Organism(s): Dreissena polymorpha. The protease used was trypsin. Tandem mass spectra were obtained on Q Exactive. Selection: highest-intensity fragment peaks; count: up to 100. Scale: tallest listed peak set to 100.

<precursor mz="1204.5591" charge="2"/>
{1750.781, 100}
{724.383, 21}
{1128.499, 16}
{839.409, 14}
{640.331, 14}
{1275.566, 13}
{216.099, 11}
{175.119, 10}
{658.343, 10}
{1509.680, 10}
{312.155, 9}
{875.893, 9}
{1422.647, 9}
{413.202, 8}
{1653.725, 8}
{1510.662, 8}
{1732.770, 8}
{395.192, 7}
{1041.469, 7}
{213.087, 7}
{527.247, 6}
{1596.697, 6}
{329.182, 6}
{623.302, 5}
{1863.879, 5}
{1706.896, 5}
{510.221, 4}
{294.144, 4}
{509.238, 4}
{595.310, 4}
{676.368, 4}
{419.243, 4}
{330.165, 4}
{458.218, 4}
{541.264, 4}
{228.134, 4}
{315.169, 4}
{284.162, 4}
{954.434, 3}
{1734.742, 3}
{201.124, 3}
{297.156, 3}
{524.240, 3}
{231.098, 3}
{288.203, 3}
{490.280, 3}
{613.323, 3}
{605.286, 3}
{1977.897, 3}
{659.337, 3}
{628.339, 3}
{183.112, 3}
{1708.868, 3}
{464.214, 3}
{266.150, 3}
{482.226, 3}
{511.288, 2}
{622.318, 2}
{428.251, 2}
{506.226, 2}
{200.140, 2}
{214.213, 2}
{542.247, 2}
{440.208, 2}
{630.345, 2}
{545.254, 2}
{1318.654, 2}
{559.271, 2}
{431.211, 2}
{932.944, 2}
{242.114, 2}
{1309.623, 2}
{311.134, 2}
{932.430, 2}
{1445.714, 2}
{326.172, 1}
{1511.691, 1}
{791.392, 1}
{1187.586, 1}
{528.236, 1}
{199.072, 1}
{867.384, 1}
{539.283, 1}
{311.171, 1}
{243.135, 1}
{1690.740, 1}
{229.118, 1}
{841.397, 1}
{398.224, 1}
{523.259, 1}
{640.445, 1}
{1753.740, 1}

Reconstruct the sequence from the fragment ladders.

Given a precursor m/z of 1204.5591 and a charge of 2+, the neutral mass equals 2407.104 Da.

y series, read from the C-terminus, beginning at water plus a proton (19.018):
y1 175.119: +156.101 = R
y2 288.203: +113.084 = L/I
y3 419.243: +131.040 = M
y4 490.280: +71.037 = A
y6 724.383: +234.103 = a gap that could be A + Y, or F + S, or H + P
y7 839.409: +115.026 = D
y8 954.434: +115.025 = D
y9 1041.469: +87.035 = S
y10 1128.499: +87.030 = S
y11 1275.566: +147.067 = F
y12 1422.647: +147.081 = F
y13 1509.680: +87.033 = S
y14 1596.697: +87.017 = S
y15 1653.725: +57.028 = G
y16 1750.781: +97.056 = P
y17 1863.879: +113.098 = L/I
The last y ion falls 544.23 short of MH+, which corresponds to an open gap

b-ion series, N-terminus onward, starting at 1.007 (a proton):
b2 231.098: +230.091 = a gap that could be E + T, or M + V
b3 330.165: +99.067 = V
b4 431.211: +101.046 = T
b5 545.254: +114.043 = N
b6 658.343: +113.089 = L/I

Sequence with mass gaps: <gap 230.091>VTNLPGSSFFSSDD<gap 234.103>AMLR. L = Leu or Ile.

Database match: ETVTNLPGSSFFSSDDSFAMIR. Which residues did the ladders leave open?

230.091: ET, 230.090 by calculation
234.103: SF, 234.100 by calculation
Calculated mass 2407.100 Da; observed 2407.104 Da.

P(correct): 99%
Fragment matches: {"y1": 175.119, "y2": 288.203, "y3": 419.243, "y4": 490.280, "y6": 724.383, "y7": 839.409, "y8": 954.434, "y9": 1041.469, "y10": 1128.499, "y11": 1275.566, "y12": 1422.647, "y13": 1509.680, "y14": 1596.697, "y15": 1653.725, "y16": 1750.781, "y16²⁺": 875.893, "y17": 1863.879, "y17²⁺": 932.430, "y18": 1977.897, "b2": 231.098, "b3": 330.165, "b4": 431.211, "b5": 545.254, "b6": 658.343, "y16-H2O": 1732.770, "y16-NH3²⁺": 867.384, "b2-H2O": 213.087, "b3-H2O": 312.155, "b4-H2O": 413.202, "b5-H2O": 527.247, "b5-NH3": 528.236, "b6-H2O": 640.331, "b17-H2O": 1753.740, "a6": 630.345, "TV-H2O internal": 183.112, "NL-CO internal": 200.140, "TV internal": 201.124, "TN internal": 216.099, "NL internal": 228.134, "PGS internal": 242.114, "VTN-H2O internal": 297.156, "TNL-H2O internal": 311.171, "VTN internal": 315.169, "TNL internal": 329.182, "VTNL internal": 428.251}